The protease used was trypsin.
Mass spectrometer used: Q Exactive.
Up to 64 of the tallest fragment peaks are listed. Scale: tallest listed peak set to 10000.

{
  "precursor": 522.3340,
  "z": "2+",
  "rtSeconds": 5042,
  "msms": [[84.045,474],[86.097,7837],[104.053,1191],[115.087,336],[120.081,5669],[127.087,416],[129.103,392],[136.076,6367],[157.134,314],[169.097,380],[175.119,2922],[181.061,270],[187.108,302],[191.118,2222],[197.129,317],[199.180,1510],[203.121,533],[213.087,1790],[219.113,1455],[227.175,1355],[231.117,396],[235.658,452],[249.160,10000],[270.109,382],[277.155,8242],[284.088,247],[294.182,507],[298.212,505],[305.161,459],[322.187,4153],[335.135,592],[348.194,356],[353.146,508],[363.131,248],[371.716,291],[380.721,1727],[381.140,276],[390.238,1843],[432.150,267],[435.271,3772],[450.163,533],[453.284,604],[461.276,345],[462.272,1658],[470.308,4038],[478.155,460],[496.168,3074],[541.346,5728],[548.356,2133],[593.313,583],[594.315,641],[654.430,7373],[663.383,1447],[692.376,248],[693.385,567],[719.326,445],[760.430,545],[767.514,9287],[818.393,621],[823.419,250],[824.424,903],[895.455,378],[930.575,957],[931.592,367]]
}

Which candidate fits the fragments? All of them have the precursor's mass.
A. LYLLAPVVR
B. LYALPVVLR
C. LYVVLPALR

A: LYLLAPVVR. Totals of matched b and y ions: 9 for A, 6 for B and 4 for C.

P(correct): 99%
Assignments: 86.097 (imm. L/I); 136.076 (imm. Y); 169.097 (int AP); 175.119 (y1); 197.129 (int PV); 199.180 (int LL-CO); 227.175 (int LL); 235.658 (y4 2+); 249.160 (a2); 277.155 (b2); 298.212 (int LLA); 390.238 (b3); 453.284 (y4-NH3); 461.276 (int YLLA); 470.308 (y4); 541.346 (y5); 654.430 (y6); 767.514 (y7); 930.575 (y8)